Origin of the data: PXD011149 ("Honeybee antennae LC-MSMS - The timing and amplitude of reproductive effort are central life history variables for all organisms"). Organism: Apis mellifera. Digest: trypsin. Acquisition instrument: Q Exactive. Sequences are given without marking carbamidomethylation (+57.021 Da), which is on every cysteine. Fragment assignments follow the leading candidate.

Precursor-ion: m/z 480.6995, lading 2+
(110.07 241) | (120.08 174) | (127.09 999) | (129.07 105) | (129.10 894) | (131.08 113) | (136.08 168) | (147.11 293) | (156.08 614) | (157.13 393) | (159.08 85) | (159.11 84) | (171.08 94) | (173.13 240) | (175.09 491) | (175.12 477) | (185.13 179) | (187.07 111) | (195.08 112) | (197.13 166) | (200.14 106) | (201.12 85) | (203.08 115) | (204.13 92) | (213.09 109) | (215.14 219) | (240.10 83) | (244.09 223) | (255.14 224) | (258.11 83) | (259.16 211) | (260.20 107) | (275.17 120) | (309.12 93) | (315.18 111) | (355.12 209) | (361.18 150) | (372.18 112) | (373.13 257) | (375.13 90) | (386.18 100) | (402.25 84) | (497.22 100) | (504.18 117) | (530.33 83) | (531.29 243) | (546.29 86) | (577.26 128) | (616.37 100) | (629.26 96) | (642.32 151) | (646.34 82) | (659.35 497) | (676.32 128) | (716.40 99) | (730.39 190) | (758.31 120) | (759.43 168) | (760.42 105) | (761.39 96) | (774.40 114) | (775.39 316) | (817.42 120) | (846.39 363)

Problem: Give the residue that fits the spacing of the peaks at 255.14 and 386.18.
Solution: Between the peaks lies a gap of 131.04, matching methionine (M), for which the residue mass is 131.04.

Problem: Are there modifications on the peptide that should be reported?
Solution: No, none.

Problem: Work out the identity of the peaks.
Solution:
ion	m/z
y1 +H	156.08
y2 +V	255.14
y3 +M	386.18
y5 +DQ	629.26
y6 +E	758.31
b2 +AM	203.08
y4-17	497.22
a2	175.09
imm(H)	110.07

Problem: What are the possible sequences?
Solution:
#1 AMEDQMVH [secure]

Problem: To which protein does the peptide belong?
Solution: COP9 signalosome complex subunit 4 (LOC551284, A0A7M7GSK6), residues 436 to 443.

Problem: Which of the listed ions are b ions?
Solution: b2.

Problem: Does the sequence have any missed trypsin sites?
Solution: No missed cleavages.

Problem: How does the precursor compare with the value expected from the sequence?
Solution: theoretical_mz=480.6993; error=+0.4 ppm.